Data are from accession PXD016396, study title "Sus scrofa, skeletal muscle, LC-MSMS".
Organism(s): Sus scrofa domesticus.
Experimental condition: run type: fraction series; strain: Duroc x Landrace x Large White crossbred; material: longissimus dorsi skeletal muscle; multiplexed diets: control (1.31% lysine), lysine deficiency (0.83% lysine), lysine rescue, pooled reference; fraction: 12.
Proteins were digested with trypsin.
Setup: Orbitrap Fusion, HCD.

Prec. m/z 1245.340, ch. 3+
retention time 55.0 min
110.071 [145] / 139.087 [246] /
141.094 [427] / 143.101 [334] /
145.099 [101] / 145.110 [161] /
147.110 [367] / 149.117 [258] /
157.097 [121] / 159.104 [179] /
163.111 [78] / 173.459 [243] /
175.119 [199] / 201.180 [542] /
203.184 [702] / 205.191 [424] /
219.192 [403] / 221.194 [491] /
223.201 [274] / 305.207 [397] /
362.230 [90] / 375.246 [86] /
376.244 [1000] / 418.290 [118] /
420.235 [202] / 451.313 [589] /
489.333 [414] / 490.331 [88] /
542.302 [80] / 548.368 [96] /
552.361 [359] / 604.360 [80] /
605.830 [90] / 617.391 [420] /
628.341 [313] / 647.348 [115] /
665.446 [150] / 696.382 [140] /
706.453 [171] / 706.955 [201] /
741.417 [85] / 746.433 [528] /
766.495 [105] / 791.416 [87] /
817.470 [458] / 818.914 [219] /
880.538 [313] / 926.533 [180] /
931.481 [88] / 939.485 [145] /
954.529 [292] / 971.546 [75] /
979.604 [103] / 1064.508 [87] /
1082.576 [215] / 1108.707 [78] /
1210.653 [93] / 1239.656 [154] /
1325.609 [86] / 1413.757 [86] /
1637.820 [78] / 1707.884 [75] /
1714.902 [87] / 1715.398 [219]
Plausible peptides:
- [iTRAQ8plex]-ALQEAHQQTLDDLQ[Ammonia-loss]AEEDK[iTRAQ8plex]VNTLTK[iTRAQ8plex] - 0.55
- [iTRAQ8plex]-ALQEAHQQ[Ammonia-loss]TLDDLQAEEDK[iTRAQ8plex]VNTLTK[iTRAQ8plex] - 0.10
Too few site-determining ions to place the modification firmly.
Peak annotations (top candidate):
mz,ion
376.244,b1
451.313,y1
746.433,b4
817.470,b5
617.391,b3
489.333,b2
552.361,y2
880.538,y5
954.529,b6
818.914,b12-H2O²⁺
1082.576,b7
706.955,y7²⁺ M+1
926.533,a6
706.453,y7²⁺
1239.656,p-NH3³⁺
665.446,y3
110.071,imm H
647.348,b9-H2O²⁺
766.495,y4
979.604,y6
1210.653,b8
605.830,b8²⁺
1637.820,b12-NH3